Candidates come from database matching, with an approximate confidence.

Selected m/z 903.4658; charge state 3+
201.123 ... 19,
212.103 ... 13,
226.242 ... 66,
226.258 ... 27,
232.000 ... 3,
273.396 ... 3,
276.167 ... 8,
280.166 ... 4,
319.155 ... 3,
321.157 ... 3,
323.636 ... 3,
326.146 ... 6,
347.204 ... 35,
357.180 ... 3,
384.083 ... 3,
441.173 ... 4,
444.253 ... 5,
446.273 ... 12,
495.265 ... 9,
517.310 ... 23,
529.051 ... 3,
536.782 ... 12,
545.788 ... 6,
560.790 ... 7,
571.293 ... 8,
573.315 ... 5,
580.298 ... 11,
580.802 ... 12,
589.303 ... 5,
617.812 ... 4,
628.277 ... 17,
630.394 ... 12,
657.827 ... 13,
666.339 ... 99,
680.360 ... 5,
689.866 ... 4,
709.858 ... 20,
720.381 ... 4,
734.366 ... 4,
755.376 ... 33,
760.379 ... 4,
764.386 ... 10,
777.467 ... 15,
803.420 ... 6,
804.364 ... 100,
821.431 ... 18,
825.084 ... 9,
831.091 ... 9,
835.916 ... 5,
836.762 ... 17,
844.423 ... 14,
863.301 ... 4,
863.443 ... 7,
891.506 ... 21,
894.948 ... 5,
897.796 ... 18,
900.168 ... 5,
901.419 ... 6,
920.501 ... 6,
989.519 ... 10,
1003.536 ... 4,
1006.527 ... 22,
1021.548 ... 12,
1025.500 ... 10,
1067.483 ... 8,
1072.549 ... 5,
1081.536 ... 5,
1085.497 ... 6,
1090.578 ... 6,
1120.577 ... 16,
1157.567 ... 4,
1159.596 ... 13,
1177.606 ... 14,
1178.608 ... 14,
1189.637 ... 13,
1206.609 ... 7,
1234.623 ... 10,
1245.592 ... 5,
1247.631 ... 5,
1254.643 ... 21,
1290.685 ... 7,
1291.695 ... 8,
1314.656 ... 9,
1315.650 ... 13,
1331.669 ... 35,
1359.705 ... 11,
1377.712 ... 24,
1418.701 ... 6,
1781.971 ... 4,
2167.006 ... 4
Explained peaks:
ion	m/z
y(12)++	666.339
y(12)	1331.669
y(3)	347.204
b(14)	1377.712
y(5)	517.310
y(9)	1006.527
y(8)	891.506
y(24)++	1254.643
y(13)++	709.858
b(2)	201.123
precursor-NH3+++	897.796
y(24)+++	836.762
y(10)	1120.577
y(7)	777.467
y(16)++	844.423
b(12)	1189.637
int PN	212.103
y(12)-NH3++	657.827
y(12)-NH3 iso1	1315.650
y(4)	446.273
b(10)	1021.548
y(6)	630.394
b(14)-H2O	1359.705
y(11)	1234.623
y(12)-NH3	1314.656
y(2)	276.167
b(13) iso1	1291.695
y(10)++	560.790
b(13)	1290.685
b(9)	920.501
y(13)	1418.701
int PNN	326.146
y(17)++	894.948
b(14)-H2O++	680.360
int PPGLHA	573.315
y(16)-NH3++	835.916
b(3)-H2O	280.166
b(10)-H2O	1003.536
y(11)++	617.812
y(14)++	760.379
int PNNN(deam)	441.173
int PATS	357.180
Candidates, best first:
- VTPPGLHAFTPATSPNNN(deam)NFIAVATR (0.95)
Formula: C121H186N34O37
Theoretical neutral mass: 2707.3718 Da
Share of listed intensity explained: 53%
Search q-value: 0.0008
Observed mass: 2707.376 Da

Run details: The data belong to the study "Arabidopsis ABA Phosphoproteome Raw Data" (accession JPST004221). The sample material stems from Arabidopsis thaliana. Recorded for this sample: strain: Col-0; genotype: wild type; material: shoot; treatment: abscisic acid (ABA); dose: 50 µM; time: 90 min; extract: phosphopeptide enrichment (HAMMOC). The peptides result from digestion with trypsin. Spectra were acquired by HCD fragmentation; the instrument was Q Exactive.